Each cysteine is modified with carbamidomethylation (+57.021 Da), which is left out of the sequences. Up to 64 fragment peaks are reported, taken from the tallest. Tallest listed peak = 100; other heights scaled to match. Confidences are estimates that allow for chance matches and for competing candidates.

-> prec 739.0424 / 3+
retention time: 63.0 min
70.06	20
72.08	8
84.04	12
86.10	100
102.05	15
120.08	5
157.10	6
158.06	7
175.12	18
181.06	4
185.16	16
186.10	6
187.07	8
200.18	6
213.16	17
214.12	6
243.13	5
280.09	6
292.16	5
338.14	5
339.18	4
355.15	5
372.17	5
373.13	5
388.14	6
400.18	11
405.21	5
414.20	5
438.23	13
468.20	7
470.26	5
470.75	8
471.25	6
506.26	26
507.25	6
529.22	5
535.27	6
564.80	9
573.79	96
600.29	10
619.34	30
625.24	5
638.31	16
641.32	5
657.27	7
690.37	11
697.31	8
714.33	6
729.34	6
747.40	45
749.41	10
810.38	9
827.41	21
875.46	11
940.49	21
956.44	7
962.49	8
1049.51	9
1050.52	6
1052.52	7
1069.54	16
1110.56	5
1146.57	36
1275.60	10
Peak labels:
- y1 +R, 175.12
- y3 +TE, 405.21
- y4 +T, 506.26
- y5 +I, 619.34
- y6 +A, 690.37
- y7 +G, 747.40
- y8 +Q, 875.46
- y8 2+, 438.23
- y9 +S, 962.49
- y10 +S, 1049.51
- y11 +P, 1146.57
- y11 2+, 573.79
- y12 +E, 1275.60
- y12 2+, 638.31
- b2 +VL, 213.16
- b4 +EE, 471.25
- b5 +E, 600.29
- b6 +N, 714.33
- b7 +L, 827.41
- b8 +I, 940.49
- b9 +E, 1069.54
- b6-NH3, 697.31
- b7-NH3, 810.38
- b9-NH3, 1052.52
- a2, 185.16
- int. LE, 243.13
- int. EEN, 373.13
- int. PSSQ, 400.18
- int. ENLI, 470.26
- Imm-P, 70.06
- Imm-V, 72.08
- Imm-E-H2O, 84.04
- Imm-L/I, 86.10
- Imm-E, 102.05
Best match: VLEEENLIEPSSQGAITTER
How sure: 99%
Could also be: n/a
Modifications: none
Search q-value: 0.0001
Protein: Transcriptional regulator (HFX_1141, I3R3P7)
Location: 50-69
Taxon: Haloferax mediterranei
Precursor neutral mass: 2214.105 Da

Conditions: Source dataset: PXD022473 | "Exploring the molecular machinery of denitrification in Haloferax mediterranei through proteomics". The biological source of the sample is Haloferax mediterranei ATCC 33500. The study characterises the membrane proteome of the haloarchaeon Haloferax mediterranei grown anaerobically with nitrate (denitrifying conditions). Membranes were solubilised with Triton X-100 into micelles, which were enriched for denitrification enzymes by two anion-exchange chromatography steps, and the crude extract and eluates were analysed by LC-MS/MS. Recorded for this sample: strain: R-4 (ATCC 33500); material: membrane fraction (detergent micelles); genotype: wild type; treatment: anaerobic with 50 mM nitrate (denitrifying); time: 6 days anaerobic incubation; medium: 20% salt water with 0.5% yeast extract; extract: Triton X-100 solubilised membrane proteins; method: reversed-phase peptide LC, positive ESI QTOF, Auto MS/MS. Protein digestion was performed with trypsin. Fragmentation = CID.